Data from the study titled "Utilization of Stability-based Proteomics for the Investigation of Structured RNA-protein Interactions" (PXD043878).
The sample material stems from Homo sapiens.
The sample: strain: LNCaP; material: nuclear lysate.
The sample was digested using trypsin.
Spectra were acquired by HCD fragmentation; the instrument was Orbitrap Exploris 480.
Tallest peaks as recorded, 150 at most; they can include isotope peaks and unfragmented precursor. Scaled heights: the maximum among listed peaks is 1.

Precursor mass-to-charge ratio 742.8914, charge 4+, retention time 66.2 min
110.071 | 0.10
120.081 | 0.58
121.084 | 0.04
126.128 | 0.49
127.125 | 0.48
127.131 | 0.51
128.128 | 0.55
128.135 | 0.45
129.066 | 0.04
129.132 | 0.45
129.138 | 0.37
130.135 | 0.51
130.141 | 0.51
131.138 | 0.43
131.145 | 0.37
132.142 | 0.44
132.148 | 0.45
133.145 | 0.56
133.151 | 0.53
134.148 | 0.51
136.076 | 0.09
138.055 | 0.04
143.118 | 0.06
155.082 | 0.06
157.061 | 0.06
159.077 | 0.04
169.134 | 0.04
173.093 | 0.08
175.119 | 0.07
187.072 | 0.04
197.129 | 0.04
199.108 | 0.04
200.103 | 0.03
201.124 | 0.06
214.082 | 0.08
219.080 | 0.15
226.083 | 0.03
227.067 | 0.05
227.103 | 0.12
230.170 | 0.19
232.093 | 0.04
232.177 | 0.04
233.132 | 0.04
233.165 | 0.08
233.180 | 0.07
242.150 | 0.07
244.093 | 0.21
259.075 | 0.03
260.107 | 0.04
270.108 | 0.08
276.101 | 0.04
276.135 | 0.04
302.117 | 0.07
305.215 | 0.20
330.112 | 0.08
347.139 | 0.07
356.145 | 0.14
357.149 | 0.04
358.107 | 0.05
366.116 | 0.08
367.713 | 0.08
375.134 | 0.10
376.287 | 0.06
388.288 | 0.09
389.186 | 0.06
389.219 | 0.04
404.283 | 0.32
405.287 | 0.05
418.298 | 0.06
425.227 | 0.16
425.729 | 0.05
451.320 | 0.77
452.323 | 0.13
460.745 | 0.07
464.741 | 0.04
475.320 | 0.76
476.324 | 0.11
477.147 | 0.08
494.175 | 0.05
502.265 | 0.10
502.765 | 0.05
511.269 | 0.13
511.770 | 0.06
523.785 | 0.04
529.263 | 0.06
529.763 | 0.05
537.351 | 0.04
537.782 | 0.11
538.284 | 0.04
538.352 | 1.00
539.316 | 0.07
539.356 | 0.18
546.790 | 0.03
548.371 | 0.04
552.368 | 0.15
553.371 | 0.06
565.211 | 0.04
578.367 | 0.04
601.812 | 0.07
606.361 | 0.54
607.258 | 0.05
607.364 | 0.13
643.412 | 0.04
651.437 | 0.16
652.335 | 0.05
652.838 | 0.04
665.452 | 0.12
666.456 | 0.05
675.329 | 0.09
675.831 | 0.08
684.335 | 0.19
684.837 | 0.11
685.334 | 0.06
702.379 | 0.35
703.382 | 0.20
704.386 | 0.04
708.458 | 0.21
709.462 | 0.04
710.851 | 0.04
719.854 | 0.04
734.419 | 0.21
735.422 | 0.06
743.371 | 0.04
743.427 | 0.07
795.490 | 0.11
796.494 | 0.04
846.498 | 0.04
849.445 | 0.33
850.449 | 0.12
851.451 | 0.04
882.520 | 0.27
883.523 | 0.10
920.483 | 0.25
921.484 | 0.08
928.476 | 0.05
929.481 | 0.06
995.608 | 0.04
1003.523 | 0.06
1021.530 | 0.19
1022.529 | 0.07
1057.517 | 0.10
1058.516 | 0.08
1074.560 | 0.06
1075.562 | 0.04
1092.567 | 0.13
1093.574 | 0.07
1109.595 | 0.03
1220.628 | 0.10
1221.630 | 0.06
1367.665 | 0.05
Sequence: [TMTpro]-VAMQDATAQM[Oxidation]AM[Oxidation]LQFISSGLSK[TMTpro]
Confidence: 99%
Elemental formula: C115[13C]14H216N28[15N]4O40S3
Matched intensity: 75%
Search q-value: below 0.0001
From protein: Aconitate hydratase, mitochondrial (ACO2, Q99798)
Residues: 96-117
Residues whose order the peaks leave open: A11-F15
Ion assignments: 120.081 [imm F]; 121.084 [imm F M+1]; 126.128 [tag reporter]; 127.125 [tag reporter]; 127.131 [tag reporter]; 128.128 [tag reporter]; 128.135 [tag reporter]; 129.132 [tag reporter]; 129.138 [tag reporter]; 130.135 [tag reporter]; 130.141 [tag reporter]; 131.138 [tag reporter]; 131.145 [tag reporter]; 132.142 [tag reporter]; 132.148 [tag reporter]; 133.145 [tag reporter]; 133.151 [tag reporter]; 134.148 [tag reporter]; 155.082 [internal AT-H2O]; 159.077 [internal DA-CO]; 173.093 [internal AT]; 187.072 [internal DA]; 200.103 [internal AQ]; 201.124 [internal IS]; 214.082 [internal SSG-H2O]; 219.080 [internal M[Oxidation]A]; 232.093 [internal SSG]; 242.150 [internal LQ]; 244.093 [internal QD]; 260.107 [internal MQ]; 276.101 [internal QM[Oxidation]]; 276.135 [internal QF]; 305.215 [tag ion]; 347.139 [internal AQM[Oxidation]]; 366.116 [internal M[Oxidation]AM[Oxidation]]; 375.134 [internal MQD]; 376.287 [a1]; 389.186 [internal M[Oxidation]LQ]; 389.219 [internal LQF]; 404.283 [b1]; 405.287 [b1 M+1]; 451.320 [y1]; 452.323 [y1 M+1]; 475.320 [b2]; 476.324 [b2 M+1]; 494.175 [internal QM[Oxidation]AM[Oxidation]]; 538.352 [y2]; 539.356 [y2 M+1]; 578.367 [a3]; 606.361 [b3]; 607.364 [b3 M+1]; 651.437 [y3]; 708.458 [y4]; 709.462 [y4 M+1]; 734.419 [b4]; 735.422 [b4 M+1]; 795.490 [y5]; 796.494 [y5 M+1]; 849.445 [b5]; 850.449 [b5 M+1]; 851.451 [b5 M+2]; 882.520 [y6]; 883.523 [y6 M+1]; 920.483 [b6]; 921.484 [b6 M+1]; 995.608 [y7]; 1003.523 [b7-H2O]; 1021.530 [b7]; 1022.529 [b7 M+1]; 1074.560 [b8-H2O]; 1075.562 [b8-H2O M+1]; 1092.567 [b8]; 1093.574 [b8 M+1]; 1220.628 [b9]; 1221.630 [b9 M+1]; 1367.665 [b10]